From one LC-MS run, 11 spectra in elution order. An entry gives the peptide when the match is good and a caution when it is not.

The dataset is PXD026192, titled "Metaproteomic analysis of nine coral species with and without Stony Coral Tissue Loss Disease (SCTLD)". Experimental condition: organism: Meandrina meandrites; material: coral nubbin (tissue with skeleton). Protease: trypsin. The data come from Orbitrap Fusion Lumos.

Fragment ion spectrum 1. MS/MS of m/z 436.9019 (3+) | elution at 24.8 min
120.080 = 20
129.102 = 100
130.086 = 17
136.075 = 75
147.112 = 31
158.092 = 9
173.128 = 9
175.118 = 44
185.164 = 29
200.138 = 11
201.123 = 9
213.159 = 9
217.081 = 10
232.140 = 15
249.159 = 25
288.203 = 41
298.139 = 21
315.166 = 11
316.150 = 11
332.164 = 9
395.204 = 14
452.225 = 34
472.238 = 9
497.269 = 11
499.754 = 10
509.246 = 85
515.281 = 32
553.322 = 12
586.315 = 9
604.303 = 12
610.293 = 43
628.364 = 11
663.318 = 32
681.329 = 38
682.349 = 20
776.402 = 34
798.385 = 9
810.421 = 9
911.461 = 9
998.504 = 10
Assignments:
175.118: y1 +R
232.140: y2 +G
395.204: y3 +Y
452.225: y4 +G
509.246: y5 +G
610.293: y6 +T
681.329: y7 +A
200.138: b2 +AK
315.166: b3 +N[Deamidated]
515.281: b5 +TV
628.364: b6 +I
158.092: y1-NH3
663.318: y7-H2O
332.164: y7-H2O++
776.402: y8-H2O
298.139: b3-NH3
497.269: b5-H2O
173.128: int(TV-CO)
185.164: int(VI-CO)
201.123: int(TV)
213.159: int(VI)
217.081: int(N[Deamidated]T)
316.150: int(N[Deamidated]TV)
136.075: Imm-Y
Matches: {"AKN[Deamidated]TVIATGGYGR": "95%"}
Theoretical neutral mass: 1307.6834 Da | Measured neutral mass: 1307.684 Da | Residues the ladder does not order: A1-K2, T4-V5

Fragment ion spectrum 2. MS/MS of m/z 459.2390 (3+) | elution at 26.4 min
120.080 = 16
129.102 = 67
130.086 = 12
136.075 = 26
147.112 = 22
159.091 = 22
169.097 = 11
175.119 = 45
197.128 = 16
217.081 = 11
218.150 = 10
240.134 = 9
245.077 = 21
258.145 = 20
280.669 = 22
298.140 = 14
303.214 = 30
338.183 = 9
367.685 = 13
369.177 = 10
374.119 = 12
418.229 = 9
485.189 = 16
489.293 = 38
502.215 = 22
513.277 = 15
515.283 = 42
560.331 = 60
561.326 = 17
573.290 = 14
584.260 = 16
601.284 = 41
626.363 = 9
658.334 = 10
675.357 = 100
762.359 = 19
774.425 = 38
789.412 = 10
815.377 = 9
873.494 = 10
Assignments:
147.112: y1 +K
218.150: y2 +A
418.229: y4 +AE
515.283: y5 +P
258.145: y5++
762.359: b6
129.102: y1-H2O
130.086: y1-NH3
120.080: Imm-F
136.075: Imm-Y
Matches: {"KHAN[Deamidated]FYVPAEAK": "65%", "anything else": "35%"}
Measured neutral mass: 1374.695 Da

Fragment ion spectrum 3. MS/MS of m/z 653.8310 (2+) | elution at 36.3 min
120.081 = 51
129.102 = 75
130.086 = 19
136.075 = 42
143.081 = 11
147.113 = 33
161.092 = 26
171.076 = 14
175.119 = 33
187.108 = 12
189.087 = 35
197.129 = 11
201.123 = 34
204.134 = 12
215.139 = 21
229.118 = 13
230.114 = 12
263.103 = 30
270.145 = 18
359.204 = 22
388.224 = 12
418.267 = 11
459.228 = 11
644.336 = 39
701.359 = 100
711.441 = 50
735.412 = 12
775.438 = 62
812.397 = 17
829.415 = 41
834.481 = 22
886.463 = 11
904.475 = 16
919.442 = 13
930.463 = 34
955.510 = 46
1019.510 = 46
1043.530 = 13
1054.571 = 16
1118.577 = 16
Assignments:
175.119: y1 +R
359.204: y3 +PS
644.336: y6 +PST
701.359: y7 +G
829.415: y8 +Q
930.463: y9 +T
263.103: b2 +FD
812.397: y8-NH3
459.228: b4-H2O
120.081: Imm-F
Matches: {"FDLTQGPSTPSR isolated at M+1": "99%"}
Theoretical neutral mass: 1304.6361 Da | Measured neutral mass: 1305.647 Da (M+1 peak) | Residues the ladder does not order: F1-D2, P7-T9, P10-S11

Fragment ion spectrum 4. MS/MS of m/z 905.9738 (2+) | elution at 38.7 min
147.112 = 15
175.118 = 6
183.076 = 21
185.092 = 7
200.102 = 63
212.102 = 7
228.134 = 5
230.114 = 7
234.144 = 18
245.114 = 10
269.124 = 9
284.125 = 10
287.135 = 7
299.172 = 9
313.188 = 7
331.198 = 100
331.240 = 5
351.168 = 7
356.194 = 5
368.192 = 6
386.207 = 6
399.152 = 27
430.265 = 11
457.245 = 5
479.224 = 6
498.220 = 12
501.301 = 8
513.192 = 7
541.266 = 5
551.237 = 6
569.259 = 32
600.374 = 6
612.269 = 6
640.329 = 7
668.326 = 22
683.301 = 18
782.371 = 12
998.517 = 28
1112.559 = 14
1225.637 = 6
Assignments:
147.112: y1 +K
234.144: y2 +S
331.198: y3 +P
430.265: y4 +V
501.301: y5 +A
600.374: y6 +V
998.517: y10
1112.559: y11 +N
1225.637: y12 +L
200.102: b2 +AQ
299.172: b3 +V
356.194: b4 +G
457.245: b5 +T
313.188: y3-H2O
183.076: b2-NH3
185.092: int(PS)
212.102: int(NP)
228.134: int(QV)
230.114: int(TQ)
269.124: int(GTQ-H2O)
284.125: int(PDA)
287.135: int(GTQ)
399.152: int(PDAN[Deamidated])
498.220: int(PDAN[Deamidated]V)
569.259: int(PDAN[Deamidated]VA)
Matches: {"AQVGTQLNPDAN[Deamidated]VAVPSK isolated at M+1": "90%"}
Theoretical neutral mass: 1808.9268 Da | Measured neutral mass: 1809.933 Da (M+1 peak) | Residues the ladder does not order: A1-Q2, P9-N12

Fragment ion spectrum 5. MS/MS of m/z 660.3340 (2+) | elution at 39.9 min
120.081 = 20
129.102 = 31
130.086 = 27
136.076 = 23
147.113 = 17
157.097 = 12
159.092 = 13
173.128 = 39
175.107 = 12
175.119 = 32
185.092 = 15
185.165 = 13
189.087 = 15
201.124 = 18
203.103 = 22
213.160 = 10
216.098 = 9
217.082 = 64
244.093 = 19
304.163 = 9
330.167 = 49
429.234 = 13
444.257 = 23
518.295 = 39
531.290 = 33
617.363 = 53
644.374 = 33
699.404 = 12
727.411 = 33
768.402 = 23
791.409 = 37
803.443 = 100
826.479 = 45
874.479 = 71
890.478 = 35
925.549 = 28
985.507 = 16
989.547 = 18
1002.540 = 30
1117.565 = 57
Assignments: -
Matches: not identified
Measured neutral mass: 1318.653 Da

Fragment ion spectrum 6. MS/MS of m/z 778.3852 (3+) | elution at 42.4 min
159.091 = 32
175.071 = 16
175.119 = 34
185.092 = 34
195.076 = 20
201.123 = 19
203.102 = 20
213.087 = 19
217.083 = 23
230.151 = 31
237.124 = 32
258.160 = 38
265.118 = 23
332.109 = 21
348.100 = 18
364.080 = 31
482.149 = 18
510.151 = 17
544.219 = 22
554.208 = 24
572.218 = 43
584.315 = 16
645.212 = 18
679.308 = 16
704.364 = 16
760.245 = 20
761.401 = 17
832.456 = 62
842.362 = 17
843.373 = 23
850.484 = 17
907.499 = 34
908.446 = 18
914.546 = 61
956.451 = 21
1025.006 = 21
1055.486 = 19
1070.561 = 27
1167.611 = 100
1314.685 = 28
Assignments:
850.484: y7
907.499: y8 +G
1070.561: y9 +Y
1167.611: y10 +P
584.315: y10++
1314.685: y11 +F
832.456: y7-H2O
213.087: b2-H2O
203.102: a2
332.109: int(DSE)
Matches: {"ETDSENITKFPYGPEHNIIK isolated at M+1": "50%", "ETDSEN[Deamidated]ITKFPYGPEHNIIK": "40%"}
Measured neutral mass: 2332.134 Da (M+1 peak)

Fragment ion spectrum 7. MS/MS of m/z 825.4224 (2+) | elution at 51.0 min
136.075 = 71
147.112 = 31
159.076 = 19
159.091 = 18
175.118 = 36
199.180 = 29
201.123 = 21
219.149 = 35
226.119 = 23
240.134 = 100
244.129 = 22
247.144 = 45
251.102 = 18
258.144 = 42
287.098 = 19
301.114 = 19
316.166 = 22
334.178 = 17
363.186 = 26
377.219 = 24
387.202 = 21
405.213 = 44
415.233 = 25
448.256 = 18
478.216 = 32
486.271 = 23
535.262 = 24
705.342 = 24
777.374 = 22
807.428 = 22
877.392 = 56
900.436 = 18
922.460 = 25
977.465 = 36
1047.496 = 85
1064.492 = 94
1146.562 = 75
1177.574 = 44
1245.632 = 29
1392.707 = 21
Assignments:
244.129: y3 +GPA
1047.496: y12
1146.562: y13 +V
1245.632: y14 +V
1392.707: y15 +F
258.144: b3 +SGL
405.213: b4 +F
226.119: y3-H2O
240.134: b3-H2O
387.202: b4-H2O
486.271: b5-H2O
377.219: a4
Matches: {"SGLFVVGPESAGAHPGPA": "70%", "anything else": "30%"}
Measured neutral mass: 1648.830 Da

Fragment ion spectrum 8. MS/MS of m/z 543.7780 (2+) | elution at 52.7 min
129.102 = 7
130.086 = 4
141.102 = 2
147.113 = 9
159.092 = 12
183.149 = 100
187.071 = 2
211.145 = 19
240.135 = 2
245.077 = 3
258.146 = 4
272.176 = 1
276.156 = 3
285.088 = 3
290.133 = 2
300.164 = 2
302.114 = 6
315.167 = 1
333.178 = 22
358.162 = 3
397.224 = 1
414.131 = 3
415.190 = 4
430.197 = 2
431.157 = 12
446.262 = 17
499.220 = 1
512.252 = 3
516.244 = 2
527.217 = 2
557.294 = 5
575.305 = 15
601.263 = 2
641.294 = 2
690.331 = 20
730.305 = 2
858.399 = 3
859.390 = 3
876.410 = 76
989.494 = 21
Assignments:
147.113: y1 +K
276.156: y2 +E
333.178: y3 +G
446.262: y4 +L
575.305: y5 +E
690.331: y6 +D
876.410: y7 +W
989.494: y8 +I
211.145: b2 +PI
397.224: b3 +W
512.252: b4 +D
641.294: b5 +E
129.102: y1-H2O
130.086: y1-NH3
258.146: y2-H2O
315.167: y3-H2O
557.294: y5-H2O
858.399: y7-H2O
859.390: y7-NH3
430.197: y7-NH3++
183.149: a2
187.071: int(GE)
245.077: int(DE)
302.114: int(WD)
358.162: int(DEL)
431.157: int(WDE)
159.092: Imm-W
Matches: {"PIWDELGEK": "99%"}
Theoretical neutral mass: 1085.5393 Da | Measured neutral mass: 1085.541 Da | Residues the ladder does not order: none

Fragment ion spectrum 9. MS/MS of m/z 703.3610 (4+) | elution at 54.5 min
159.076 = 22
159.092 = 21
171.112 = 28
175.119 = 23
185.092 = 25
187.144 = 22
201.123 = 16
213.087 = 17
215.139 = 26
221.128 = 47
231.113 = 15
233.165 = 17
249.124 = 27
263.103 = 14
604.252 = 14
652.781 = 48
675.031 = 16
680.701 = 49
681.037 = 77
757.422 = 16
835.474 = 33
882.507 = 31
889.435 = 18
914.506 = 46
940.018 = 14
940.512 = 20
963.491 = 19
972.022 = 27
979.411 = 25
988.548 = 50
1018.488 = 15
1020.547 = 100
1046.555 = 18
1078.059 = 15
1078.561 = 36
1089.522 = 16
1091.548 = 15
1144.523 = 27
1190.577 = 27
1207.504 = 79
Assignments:
757.422: y12++
914.506: y16++
972.022: y17++ +D
1020.547: y18++ +P
680.701: y18+++
1078.059: y19++ +D
159.076: b2 +SA
882.507: y16-CH4SO++
940.018: y17-CH4SO++
988.548: y18-CH4SO++
681.037: y18+++ iso1
940.512: y17-CH4SO++ iso1
1078.561: y19++ iso1
Matches: {"SAFTTFDPDGSGIINEDRLRPLLM[Oxidation]K isolated at M+1": "90%"}
Theoretical neutral mass: 2808.4116 Da | Measured neutral mass: 2809.415 Da (M+1 peak) | Residues the ladder does not order: S1-A2, F3-F6, G10-I13, I14-K25

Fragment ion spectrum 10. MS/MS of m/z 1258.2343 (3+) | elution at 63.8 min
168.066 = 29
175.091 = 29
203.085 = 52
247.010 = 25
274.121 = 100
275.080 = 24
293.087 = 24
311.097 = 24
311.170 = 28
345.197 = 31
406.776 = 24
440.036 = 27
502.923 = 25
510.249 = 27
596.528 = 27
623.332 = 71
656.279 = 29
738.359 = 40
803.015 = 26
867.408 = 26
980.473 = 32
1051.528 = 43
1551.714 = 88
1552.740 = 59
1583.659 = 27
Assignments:
510.249: y4
623.332: y5 +I
738.359: y6 +D
867.408: y7 +E
980.473: y8 +L
1051.528: y9 +A
1551.714: y14
Matches: {"ASVSQTSANFC[Carbamidomethyl]GSHC[Carbamidomethyl]GVSIGVDGPSQMALEDIGMFR": "60%", "anything else": "40%"}
Measured neutral mass: 3771.681 Da

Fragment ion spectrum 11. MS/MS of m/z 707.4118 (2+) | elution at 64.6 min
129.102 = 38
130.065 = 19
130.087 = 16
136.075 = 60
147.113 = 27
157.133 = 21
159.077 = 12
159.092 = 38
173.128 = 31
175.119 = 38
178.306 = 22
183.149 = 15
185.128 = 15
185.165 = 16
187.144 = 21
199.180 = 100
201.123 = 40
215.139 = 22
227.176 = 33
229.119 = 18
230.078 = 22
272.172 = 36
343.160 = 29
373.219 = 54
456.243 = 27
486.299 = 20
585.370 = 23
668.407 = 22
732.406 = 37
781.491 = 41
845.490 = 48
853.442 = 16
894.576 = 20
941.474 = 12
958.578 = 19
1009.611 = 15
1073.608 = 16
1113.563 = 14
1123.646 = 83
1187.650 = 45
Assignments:
175.119: y1 +R
272.172: y2 +P
373.219: y3 +T
486.299: y4 +L
585.370: y5 +V
732.406: y6 +M[Oxidation]
845.490: y7 +L
958.578: y8 +L
1073.608: y9 +D
1187.650: y10 +N
227.176: b2 +LI
456.243: b4 +ND
668.407: y6-CH4SO
781.491: y7-CH4SO
894.576: y8-CH4SO
1123.646: y10-CH4SO
199.180: a2
187.144: int(LT-CO)
201.123: int(DL-CO)
215.139: int(LT)
229.119: int(DL)
230.078: int(ND)
343.160: int(IND)
Matches: {"LINDLLM[Oxidation]VLTPR": "99%"}
Theoretical neutral mass: 1412.8061 Da | Measured neutral mass: 1412.809 Da | Residues the ladder does not order: none